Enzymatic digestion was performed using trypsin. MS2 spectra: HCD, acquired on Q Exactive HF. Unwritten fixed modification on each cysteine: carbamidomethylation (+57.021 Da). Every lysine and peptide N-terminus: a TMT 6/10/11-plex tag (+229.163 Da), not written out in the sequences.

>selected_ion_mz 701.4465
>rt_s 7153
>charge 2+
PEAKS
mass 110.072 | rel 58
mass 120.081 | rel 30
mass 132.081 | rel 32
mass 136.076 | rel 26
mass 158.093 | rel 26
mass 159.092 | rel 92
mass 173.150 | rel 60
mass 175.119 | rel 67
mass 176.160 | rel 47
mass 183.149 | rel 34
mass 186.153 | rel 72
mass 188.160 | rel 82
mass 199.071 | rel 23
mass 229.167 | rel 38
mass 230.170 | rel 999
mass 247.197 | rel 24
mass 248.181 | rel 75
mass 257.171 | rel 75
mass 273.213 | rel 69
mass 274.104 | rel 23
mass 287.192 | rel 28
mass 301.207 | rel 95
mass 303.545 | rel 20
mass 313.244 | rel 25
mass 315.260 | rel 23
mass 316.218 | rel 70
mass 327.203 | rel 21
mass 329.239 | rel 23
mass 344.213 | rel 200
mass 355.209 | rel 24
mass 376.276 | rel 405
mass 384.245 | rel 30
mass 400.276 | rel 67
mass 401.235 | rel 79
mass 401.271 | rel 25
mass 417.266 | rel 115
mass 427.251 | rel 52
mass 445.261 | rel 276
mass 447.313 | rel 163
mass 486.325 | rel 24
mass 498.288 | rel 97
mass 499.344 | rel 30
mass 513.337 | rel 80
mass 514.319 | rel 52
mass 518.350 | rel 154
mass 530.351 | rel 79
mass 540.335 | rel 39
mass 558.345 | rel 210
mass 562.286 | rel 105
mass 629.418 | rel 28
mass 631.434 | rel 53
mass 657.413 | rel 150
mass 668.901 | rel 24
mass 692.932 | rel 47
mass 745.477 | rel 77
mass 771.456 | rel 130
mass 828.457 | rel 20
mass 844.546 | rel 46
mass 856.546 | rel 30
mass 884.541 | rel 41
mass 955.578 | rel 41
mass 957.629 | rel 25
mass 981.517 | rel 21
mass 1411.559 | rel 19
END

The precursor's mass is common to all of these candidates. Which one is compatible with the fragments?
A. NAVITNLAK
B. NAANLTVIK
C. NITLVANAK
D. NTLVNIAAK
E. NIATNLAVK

NTLVNIAAK, option D.

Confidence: very high
Fragment matches: 230.170 -> tag ion | 376.276 -> y1 | 445.261 -> b2 | 558.345 -> b3 | 344.213 -> b1 | 447.313 -> y2 | 518.350 -> y3 | 657.413 -> b4 | 771.456 -> b5 | 417.266 -> a2 | 530.351 -> a3 | 745.477 -> y5 | 316.218 -> y4++ | 631.434 -> y4 | 427.251 -> b2-H2O | 692.932 -> parent-NH3++ | 844.546 -> y6 | 884.541 -> b6 | 955.578 -> b7 | 540.335 -> b3-H2O | 856.546 -> a6 | 629.418 -> a4 | 957.629 -> y7 | 327.203 -> internal LVN